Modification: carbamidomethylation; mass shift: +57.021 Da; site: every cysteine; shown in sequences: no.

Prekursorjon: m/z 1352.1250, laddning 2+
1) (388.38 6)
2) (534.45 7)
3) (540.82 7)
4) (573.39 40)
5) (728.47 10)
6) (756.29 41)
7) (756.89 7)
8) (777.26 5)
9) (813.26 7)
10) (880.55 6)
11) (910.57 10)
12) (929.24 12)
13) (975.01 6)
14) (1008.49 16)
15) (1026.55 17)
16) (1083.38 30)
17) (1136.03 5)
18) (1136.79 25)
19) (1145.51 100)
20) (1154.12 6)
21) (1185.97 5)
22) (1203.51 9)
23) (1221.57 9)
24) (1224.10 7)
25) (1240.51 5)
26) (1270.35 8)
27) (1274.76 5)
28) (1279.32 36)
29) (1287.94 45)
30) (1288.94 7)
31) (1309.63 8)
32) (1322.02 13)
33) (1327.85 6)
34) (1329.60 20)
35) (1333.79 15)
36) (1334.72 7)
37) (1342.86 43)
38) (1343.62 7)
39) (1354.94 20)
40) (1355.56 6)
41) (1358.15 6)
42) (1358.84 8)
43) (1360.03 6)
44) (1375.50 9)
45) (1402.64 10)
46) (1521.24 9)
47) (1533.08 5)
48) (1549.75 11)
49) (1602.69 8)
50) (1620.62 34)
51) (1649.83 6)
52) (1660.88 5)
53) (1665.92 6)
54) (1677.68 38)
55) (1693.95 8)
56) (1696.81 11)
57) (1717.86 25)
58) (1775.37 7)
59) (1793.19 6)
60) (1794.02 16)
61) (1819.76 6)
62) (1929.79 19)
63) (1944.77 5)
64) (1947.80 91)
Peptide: GAP(+15.99)GDRGEPGPP(+15.99)GPAGFAGPP(+15.99)GADGQP(+15.99)GAK (0.35); GAP(+15.99)GDRGEPGPPGP(+15.99)AGFAGPP(+15.99)GADGQP(+15.99)GAK (0.35); GAP(+15.99)GDRGEPGPP(+15.99)GPAGFAGP(+15.99)PGADGQP(+15.99)GAK (0.10); GAP(+15.99)GDRGEPGPPGP(+15.99)AGFAGP(+15.99)PGADGQP(+15.99)GAK (0.10)
Positional isomers that this scan does not fully resolve.
Protein's organism: Homo sapiens
Neutral mass: 2702.235 Da
Peak assignments for the leading candidate: y4 388.38 | y6 573.39 | a8 728.47 | b8 756.29 | b10 910.57 | y10 929.24 | y11-18 or b23^2 1008.49 | y11 1026.55 | y12 1083.38 | y25^2 1145.51 | y26^2 1203.51 | b14 1274.76 | b29^2 or y28-18^2 1279.32 | y28^2 1287.94 | prec-18^2 1342.86 | y15 1358.84 | y15 M+1 1360.03 | b16 1402.64 | b17 1549.75 | b18-18 1602.69 | b18 1620.62 | a19 1649.83 | b19-17 1660.88 | b19 1677.68 | y19 1696.81 | y20 1794.02 | y22-18 1929.79 | b22 1944.77 | y22 1947.80

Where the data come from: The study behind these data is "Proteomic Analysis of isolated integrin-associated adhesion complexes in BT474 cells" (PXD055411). Taxonomy: Homo sapiens. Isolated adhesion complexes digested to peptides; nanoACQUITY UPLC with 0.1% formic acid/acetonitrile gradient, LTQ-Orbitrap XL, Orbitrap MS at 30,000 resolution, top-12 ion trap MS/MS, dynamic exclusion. Experimental condition: strain: BT474; material: isolated integrin-associated adhesion complexes. The fragment scans are low resolution (about ±0.5 m/z).